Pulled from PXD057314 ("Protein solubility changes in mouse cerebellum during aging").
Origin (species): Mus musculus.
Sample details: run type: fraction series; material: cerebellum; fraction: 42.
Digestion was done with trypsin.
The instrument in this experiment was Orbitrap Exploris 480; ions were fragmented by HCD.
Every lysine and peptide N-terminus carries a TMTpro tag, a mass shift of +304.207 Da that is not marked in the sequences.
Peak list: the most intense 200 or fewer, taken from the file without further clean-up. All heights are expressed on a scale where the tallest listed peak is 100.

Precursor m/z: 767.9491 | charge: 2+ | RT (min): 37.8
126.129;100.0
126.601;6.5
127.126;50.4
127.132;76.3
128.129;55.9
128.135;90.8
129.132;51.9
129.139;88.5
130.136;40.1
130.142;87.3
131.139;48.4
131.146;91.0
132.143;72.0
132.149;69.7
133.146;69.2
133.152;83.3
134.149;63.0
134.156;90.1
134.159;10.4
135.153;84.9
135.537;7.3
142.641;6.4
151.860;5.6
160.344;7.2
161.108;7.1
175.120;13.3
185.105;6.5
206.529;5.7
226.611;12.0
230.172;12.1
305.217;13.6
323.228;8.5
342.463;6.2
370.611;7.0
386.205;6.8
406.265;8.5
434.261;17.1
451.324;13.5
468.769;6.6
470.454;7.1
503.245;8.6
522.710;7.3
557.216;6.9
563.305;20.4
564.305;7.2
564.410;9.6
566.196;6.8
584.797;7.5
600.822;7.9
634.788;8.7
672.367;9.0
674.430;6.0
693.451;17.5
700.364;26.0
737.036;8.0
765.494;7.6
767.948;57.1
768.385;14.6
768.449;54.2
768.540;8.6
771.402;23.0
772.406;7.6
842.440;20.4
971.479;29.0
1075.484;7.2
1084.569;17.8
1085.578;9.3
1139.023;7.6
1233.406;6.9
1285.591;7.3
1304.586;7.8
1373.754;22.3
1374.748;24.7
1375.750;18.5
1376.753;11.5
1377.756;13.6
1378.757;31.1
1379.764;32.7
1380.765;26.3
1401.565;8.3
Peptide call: EEHAAELK - 0.99
Formula: C55[13C]14H113N13[15N]4O21
Monoisotopic mass: 1533.8648 Da
Mass error: +12.3 ppm
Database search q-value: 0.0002
Organism: Mus musculus
Order not fixed by the main ion series: none
Assigned peaks:
* 126.129 = tag reporter
* 131.146 = tag reporter
* 128.135 = tag reporter
* 134.156 = tag reporter
* 129.139 = tag reporter
* 130.142 = tag reporter
* 135.153 = tag reporter
* 133.152 = tag reporter
* 127.132 = tag reporter
* 132.143 = tag reporter
* 132.149 = tag reporter
* 133.146 = tag reporter
* 134.149 = tag reporter
* 767.948 = p^2
* 128.129 = tag reporter
* 768.449 = p^2 13C
* 129.132 = tag reporter
* 127.126 = tag reporter
* 131.139 = tag reporter
* 130.136 = tag reporter
* 971.479 = b6
* 700.364 = b3
* 771.402 = b4
* 842.440 = b5
* 563.305 = b2
* 1084.569 = b7
* 693.451 = y3
* 434.261 = b1
* 305.217 = cleaved tag
* 451.324 = y1
* 134.159 = tag reporter
* 564.410 = y2
* 1085.578 = b7 13C
* 672.367 = a3
* 406.265 = a1
* 772.406 = b4 13C
* 564.305 = b2 13C
* 386.205 = b4^2